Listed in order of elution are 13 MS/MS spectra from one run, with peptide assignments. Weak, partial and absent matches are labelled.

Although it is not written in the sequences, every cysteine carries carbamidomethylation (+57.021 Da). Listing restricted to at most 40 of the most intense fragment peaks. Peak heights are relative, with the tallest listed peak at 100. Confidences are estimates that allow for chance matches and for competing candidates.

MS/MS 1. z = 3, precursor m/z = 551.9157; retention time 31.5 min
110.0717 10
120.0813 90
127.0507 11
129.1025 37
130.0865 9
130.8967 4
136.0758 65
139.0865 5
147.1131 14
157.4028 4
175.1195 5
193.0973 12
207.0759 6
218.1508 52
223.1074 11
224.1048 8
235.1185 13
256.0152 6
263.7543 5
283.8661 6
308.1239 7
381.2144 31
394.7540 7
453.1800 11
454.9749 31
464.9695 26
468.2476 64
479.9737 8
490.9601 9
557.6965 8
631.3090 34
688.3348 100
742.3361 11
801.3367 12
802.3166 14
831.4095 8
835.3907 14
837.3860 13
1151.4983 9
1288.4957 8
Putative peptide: N[Deamidated]GPPHNSNFGYSYAK - 0.45 or NGPPHN[Deamidated]SNFGYSYAK - 0.30 or NGPPHNSN[Deamidated]FGYSYAK - 0.20
The doubt is over which residue is modified.
Source protein: GDP-L-fucose synthase (GFUS, Q13630)
Annotation under the best match:
688.3348	y6+
120.0813	Imm-F
136.0758	Imm-Y
468.2476	y4+
218.1508	y2+
129.1025	y1-H2O+
631.3090	y5+
381.2144	y3+
835.3907	y7+
802.3166	b8-NH3+
147.1131	y1+
235.1185	int PH
801.3367	b8-H2O+
110.0717	Imm-H
130.0865	y1-NH3+
308.1239	int GYS

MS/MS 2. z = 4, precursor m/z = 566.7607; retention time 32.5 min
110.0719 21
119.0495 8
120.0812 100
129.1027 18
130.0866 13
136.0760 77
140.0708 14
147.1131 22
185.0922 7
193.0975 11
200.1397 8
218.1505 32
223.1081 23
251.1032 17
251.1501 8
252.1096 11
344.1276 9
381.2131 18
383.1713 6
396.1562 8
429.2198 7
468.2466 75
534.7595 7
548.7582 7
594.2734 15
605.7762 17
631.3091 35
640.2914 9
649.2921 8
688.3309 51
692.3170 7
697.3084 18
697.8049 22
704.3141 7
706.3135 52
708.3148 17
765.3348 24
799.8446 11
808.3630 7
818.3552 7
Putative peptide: ETMIHNGPPHNSNFGYSYAK - 0.90
Theoretical neutral mass: 2263.0117 Da | Explained intensity: 85% | Source protein: GDP-L-fucose synthase (GFUS, Q13630)
Annotation:
120.0812	Imm-F
136.0760	Imm-Y
468.2466	y4+
706.3135	b13-H2O++
688.3309	y6+
631.3091	y5+
218.1505	y2+
765.3348	b7-H2O+
223.1081	int YS-CO
147.1131	y1+
110.0719	Imm-H
697.3084	int PHNSNF
381.2131	y3+
129.1027	y1-H2O+
708.3148	b6-H2O+
605.7762	b11-H2O++
251.1032	int YS
594.2734	b5-H2O+
130.0866	y1-NH3+
252.1096	int HN
344.1276	b3-H2O+
251.1501	int IH
649.2921	b12-H2O++
200.1397	y2-H2O+
548.7582	b10-H2O++
808.3630	b15-H2O++
383.1713	b7-H2O++

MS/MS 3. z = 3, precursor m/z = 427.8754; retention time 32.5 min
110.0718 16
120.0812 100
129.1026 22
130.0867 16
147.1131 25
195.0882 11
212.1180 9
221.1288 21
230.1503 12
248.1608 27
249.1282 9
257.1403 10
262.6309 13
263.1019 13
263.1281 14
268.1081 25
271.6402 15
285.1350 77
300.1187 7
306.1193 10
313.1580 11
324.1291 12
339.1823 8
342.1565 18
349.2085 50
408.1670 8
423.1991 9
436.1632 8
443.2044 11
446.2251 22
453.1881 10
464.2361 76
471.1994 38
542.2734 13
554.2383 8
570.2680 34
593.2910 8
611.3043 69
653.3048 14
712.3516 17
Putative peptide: FHGEVTFDTTK - 0.99
Theoretical neutral mass: 1280.6037 Da | Explained intensity: 82% | Source protein: GDP-L-fucose synthase (GFUS, Q13630)
Annotation:
120.0812	Imm-F
285.1350	b2+
464.2361	y4+
611.3043	y5+
349.2085	y3+
471.1994	b4+
570.2680	b5+
248.1608	y2+
147.1131	y1+
129.1026	y1-H2O+
446.2251	y4-H2O+
342.1565	b3+
712.3516	y6+
110.0718	Imm-H
130.0867	y1-NH3+
653.3048	b6-H2O+
263.1019	int FD
542.2734	a5+
324.1291	int HGE
230.1503	y2-H2O+
195.0882	int HG
443.2044	a4+
306.1193	int HGE-H2O
453.1881	b4-H2O+
257.1403	a2+
423.1991	int HGEV
593.2910	y5-H2O+

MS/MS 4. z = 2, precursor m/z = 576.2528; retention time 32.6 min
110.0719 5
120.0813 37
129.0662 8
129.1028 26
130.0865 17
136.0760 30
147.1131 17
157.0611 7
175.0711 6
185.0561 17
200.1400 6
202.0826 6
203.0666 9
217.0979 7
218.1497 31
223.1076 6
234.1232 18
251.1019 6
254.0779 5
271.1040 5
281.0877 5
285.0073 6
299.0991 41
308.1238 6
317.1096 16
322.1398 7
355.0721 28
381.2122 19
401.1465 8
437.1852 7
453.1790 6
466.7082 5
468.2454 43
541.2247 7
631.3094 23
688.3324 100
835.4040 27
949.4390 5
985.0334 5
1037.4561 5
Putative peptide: N[Deamidated]SNFGYSYAK - 0.90 or NSN[Deamidated]FGYSYAK - 0.10
The doubt is over which residue is modified.
Theoretical neutral mass: 1150.4931 Da | Explained intensity: 79% | Source protein: GDP-L-fucose synthase (GFUS, Q13630)
Annotation under the best match:
688.3324	y6+
468.2454	y4+
299.0991	b3-H2O+
120.0813	Imm-F
218.1497	y2+
136.0760	Imm-Y
835.4040	y7+
129.1028	y1-H2O+
631.3094	y5+
381.2122	y3+
147.1131	y1+
185.0561	b2-H2O+
130.0865	y1-NH3+
317.1096	b3+
203.0666	b2+
322.1398	int SYA
175.0711	a2+
223.1076	int YS-CO
251.1019	int YS
202.0826	int SN
200.1400	y2-H2O+
308.1238	int GYS
949.4390	y8+
466.7082	y8-NH3++

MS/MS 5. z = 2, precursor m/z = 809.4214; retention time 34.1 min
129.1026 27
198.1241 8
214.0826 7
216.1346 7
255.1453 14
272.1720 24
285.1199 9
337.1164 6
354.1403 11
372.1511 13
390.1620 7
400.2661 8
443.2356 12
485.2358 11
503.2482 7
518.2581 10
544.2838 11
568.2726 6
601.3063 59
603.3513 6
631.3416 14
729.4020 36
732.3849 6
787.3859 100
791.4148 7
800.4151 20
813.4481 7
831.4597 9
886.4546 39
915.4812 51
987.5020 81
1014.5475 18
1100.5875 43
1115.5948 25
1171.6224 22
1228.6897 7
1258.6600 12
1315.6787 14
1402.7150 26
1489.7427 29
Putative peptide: KSSGSALTVWGTGNPR - 0.99
Theoretical neutral mass: 1616.8271 Da | Explained intensity: 69% | Source protein: GDP-L-fucose synthase (GFUS, Q13630)
Annotation:
787.3859	y7+
987.5020	y9+
601.3063	y6+
1100.5875	y10+
886.4546	y8+
1489.7427	y15+
1402.7150	y14+
272.1720	y2+
1171.6224	y11+
800.4151	prec-H2O++
1315.6787	y13+
631.3416	b7+
255.1453	y2-NH3+
443.2356	y4+
1258.6600	y12+
544.2838	y5+
518.2581	b6+
831.4597	b9+
198.1241	b2-H2O+
813.4481	b9-H2O+
216.1346	b2+
732.3849	b8+
603.3513	a7+

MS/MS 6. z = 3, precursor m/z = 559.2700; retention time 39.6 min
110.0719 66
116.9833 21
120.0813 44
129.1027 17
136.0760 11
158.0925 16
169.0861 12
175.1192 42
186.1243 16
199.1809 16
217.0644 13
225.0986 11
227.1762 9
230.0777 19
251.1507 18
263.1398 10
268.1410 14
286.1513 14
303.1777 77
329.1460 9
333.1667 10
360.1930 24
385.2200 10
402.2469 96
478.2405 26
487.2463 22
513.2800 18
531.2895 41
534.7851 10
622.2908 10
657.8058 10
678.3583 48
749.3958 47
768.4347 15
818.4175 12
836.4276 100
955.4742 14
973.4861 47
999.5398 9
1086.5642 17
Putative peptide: M[Oxidation]NDNVLHSAFEVGAR - 0.99
Theoretical neutral mass: 1674.7784 Da | Explained intensity: 79% | Source protein: GDP-L-fucose synthase (GFUS, Q13630)
Annotation:
836.4276	y8+
402.2469	y4+
303.1777	y3+
110.0719	Imm-H
678.3583	y6+
749.3958	y7+
973.4861	y9+
120.0813	Imm-F
175.1192	y1+
531.2895	y5+
478.2405	y9-H2O++
487.2463	y9++
230.0777	int ND
251.1507	int LH
513.2800	y5-H2O+
1086.5642	y10+
158.0925	y1-NH3+
955.4742	y9-H2O+
286.1513	y3-NH3+
818.4175	y8-H2O+
225.0986	int HS
385.2200	y4-NH3+
534.7851	y10-H2O++
329.1460	int DNV

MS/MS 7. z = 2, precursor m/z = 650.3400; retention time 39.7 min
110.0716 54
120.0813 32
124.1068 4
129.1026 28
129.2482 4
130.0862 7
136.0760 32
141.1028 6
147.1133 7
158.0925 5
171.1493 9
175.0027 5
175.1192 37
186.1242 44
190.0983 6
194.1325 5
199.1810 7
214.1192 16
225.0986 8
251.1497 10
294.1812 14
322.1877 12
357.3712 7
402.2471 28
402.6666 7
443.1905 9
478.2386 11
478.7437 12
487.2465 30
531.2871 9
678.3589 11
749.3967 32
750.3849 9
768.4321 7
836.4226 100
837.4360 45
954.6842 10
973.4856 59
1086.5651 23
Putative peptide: NVLHSAFEVGAR - 0.90
Theoretical neutral mass: 1298.6731 Da | Explained intensity: 68% | Source protein: GDP-L-fucose synthase (GFUS, Q13630)
Annotation:
836.4226	y8+
973.4856	y9+
110.0716	Imm-H
186.1242	a2+
175.1192	y1+
749.3967	y7+
120.0813	Imm-F
487.2465	y9++
402.2471	y4+
1086.5651	y10+
214.1192	b2+
478.7437	y9-H2O++ 13C
678.3589	y6+
478.2386	y9-H2O++
251.1497	int LH
531.2871	y5+
225.0986	int HS
158.0925	y1-NH3+

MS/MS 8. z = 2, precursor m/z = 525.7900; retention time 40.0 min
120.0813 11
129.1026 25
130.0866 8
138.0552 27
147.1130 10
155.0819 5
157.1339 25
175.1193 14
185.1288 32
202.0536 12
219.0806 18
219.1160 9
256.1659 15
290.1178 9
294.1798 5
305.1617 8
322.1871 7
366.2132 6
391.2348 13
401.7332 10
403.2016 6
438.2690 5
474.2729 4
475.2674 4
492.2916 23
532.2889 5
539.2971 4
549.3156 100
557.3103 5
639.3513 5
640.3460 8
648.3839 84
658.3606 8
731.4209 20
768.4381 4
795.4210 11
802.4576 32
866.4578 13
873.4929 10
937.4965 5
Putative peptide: LAAM[Oxidation]VGGLFR - 0.90
Theoretical neutral mass: 1049.5692 Da | Explained intensity: 73% | Source protein: GDP-L-fucose synthase (GFUS, Q13630)
Annotation:
549.3156	y5+
648.3839	y6+
802.4576	y8-CH4SO+
185.1288	b2+
157.1339	a2+
492.2916	y4+
731.4209	y7-CH4SO+
219.0806	int AM[Oxidation]
256.1659	b3+
175.1193	y1+
866.4578	y8+
120.0813	Imm-F
795.4210	y7+
873.4929	y9-CH4SO+
290.1178	int AAM[Oxidation]
305.1617	y2-NH3+
322.1871	y2+
403.2016	b4+
532.2889	y5-NH3+
937.4965	y9+
438.2690	b5-CH4SO+
475.2674	y4-NH3+

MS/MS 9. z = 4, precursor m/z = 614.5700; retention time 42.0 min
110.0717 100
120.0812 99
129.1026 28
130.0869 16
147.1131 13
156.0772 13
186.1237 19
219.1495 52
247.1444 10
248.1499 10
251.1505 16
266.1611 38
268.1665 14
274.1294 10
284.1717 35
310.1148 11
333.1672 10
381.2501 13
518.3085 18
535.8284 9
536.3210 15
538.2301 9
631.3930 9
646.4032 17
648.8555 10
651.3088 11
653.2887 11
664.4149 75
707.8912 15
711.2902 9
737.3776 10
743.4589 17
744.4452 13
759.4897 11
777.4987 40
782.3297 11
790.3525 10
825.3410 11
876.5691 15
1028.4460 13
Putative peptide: VFGPHDNFNIEDGHVLPGLIHK - 0.90
Theoretical neutral mass: 2454.2444 Da | Explained intensity: 72% | Source protein: GDP-L-fucose synthase (GFUS, Q13630)
Annotation:
110.0717	Imm-H
120.0812	Imm-F
664.4149	y6+
219.1495	a2+
777.4987	y7+
266.1611	y2-H2O+
284.1717	y2+
129.1026	y1-H2O+
518.3085	int PGLIH
130.0869	y1-NH3+
251.1505	int IH
876.5691	y8+
268.1665	int LPG
147.1131	y1+
381.2501	int LPGL
310.1148	int DGH
790.3525	b14++
648.8555	y12-H2O++
247.1444	b2+
535.8284	y10++

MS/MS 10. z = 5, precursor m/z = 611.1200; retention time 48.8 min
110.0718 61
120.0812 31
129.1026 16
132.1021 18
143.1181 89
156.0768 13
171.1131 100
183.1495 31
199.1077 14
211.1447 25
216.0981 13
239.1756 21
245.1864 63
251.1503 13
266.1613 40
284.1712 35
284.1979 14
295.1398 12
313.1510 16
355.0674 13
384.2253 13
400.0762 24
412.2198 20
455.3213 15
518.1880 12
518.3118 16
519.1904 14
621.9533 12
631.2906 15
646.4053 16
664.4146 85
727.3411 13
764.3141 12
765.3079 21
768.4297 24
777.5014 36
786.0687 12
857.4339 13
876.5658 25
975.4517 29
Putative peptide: AVIPTNVFGPHDNFN[Deamidated]IEDGHVLPGLIHK - 0.30 or AVIPTN[Deamidated]VFGPHDNFNIEDGHVLPGLIHK - 0.30 or AVIPTNVFGPHDN[Deamidated]FNIEDGHVLPGLIHK - 0.25
The doubt is over which residue is modified.
Source protein: GDP-L-fucose synthase (GFUS, Q13630)
Annotation under the best match:
171.1131	b2+
143.1181	a2+
664.4146	y6+
110.0718	Imm-H
266.1613	y2-H2O+
777.5014	y7+
284.1712	y2+
183.1495	int IP-CO
120.0812	Imm-F
876.5658	y8+
211.1447	int IP
412.2198	int PTNV
129.1026	y1-H2O+
518.3118	int PGLIH
313.1510	int PTN
199.1077	int PT
284.1979	b3+
857.4339	y23+++
216.0981	int TN
251.1503	int IH
295.1398	int PTN-H2O

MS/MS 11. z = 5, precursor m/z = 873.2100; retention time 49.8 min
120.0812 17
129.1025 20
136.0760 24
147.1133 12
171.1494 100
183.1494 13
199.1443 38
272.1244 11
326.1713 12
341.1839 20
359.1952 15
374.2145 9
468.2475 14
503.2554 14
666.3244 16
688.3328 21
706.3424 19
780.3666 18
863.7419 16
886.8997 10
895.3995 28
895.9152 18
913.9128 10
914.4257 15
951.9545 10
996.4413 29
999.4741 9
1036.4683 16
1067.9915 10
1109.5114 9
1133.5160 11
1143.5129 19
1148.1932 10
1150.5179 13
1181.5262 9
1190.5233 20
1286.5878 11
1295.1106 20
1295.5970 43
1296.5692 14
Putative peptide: VSCLSTCIFPDKTTYPIDETMIHNGPPHNSNFGYSYAK - 0.60
Annotation:
895.3995	y16++
136.0760	Imm-Y
688.3328	y6+
341.1839	int PDK
1295.1106	y23++
129.1025	y1-H2O+
706.3424	int PDKTTY
120.0812	Imm-F
1036.4683	y9+
863.7419	y23+++
468.2475	y4+
1150.5179	y10+
147.1133	y1+
326.1713	int PID
1286.5878	y23-NH3++
1067.9915	y19++
951.9545	y17++
886.8997	y16-NH3++
1181.5262	y21-NH3++
1109.5114	b29+++

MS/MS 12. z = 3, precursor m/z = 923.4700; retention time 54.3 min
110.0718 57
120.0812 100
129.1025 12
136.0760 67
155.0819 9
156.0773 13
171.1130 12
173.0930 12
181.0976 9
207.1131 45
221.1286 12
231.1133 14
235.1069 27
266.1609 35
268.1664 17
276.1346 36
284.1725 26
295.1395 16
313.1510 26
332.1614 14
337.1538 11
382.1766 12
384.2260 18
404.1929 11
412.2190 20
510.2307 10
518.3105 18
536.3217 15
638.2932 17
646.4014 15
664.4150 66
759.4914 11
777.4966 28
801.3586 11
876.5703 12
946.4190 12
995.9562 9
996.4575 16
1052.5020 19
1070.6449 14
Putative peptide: PTNVFGPHDNFNIEDGHVLPGLIHK isolated at M+1 - 0.90
Theoretical neutral mass: 2766.3878 Da | Explained intensity: 61% | Source protein: GDP-L-fucose synthase (GFUS, Q13630)
Annotation:
120.0812	Imm-F
664.4150	y6+
110.0718	Imm-H
266.1609	y2-H2O+
777.4966	y7+
284.1725	y2+
313.1510	b3+
412.2190	b4+
1052.5020	b19++
384.2260	a4+
518.3105	int PGLIH
268.1664	int LPG
996.4575	b18++ 13C
295.1395	b3-H2O+
1070.6449	y10+
946.4190	b17++
876.5703	y8+
171.1130	a2+
129.1025	y1-H2O+
155.0819	int GP
995.9562	b18++
181.0976	b2-H2O+

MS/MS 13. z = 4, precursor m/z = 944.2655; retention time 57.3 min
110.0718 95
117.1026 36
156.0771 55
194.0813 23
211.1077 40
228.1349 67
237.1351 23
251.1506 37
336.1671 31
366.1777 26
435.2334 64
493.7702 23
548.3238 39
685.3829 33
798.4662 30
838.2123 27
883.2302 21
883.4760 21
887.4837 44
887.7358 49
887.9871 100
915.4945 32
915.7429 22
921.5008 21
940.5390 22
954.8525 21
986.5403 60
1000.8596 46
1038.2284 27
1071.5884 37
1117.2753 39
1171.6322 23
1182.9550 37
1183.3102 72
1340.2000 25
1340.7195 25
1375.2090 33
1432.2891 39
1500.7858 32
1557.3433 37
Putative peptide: VQPTHVIHLAAMVGGLFRNIKYNLDFWRKNVH - 0.60
Annotation:
887.9871	y30++++ 13C2
110.0718	Imm-H
228.1349	b2+
435.2334	int PTHV
986.5403	y7+
156.0771	y1+
887.7358	y30++++ 13C
887.4837	y30++++
211.1077	b2-NH3+
548.3238	int PTHVI
1375.2090	y23++
685.3829	int PTHVIH
336.1671	int PTH
1038.2284	y26+++
493.7702	y7++
237.1351	y2-H2O+
954.8525	y24+++

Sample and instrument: The sample was prepared from Homo sapiens. MS/MS fragmentation: HCD.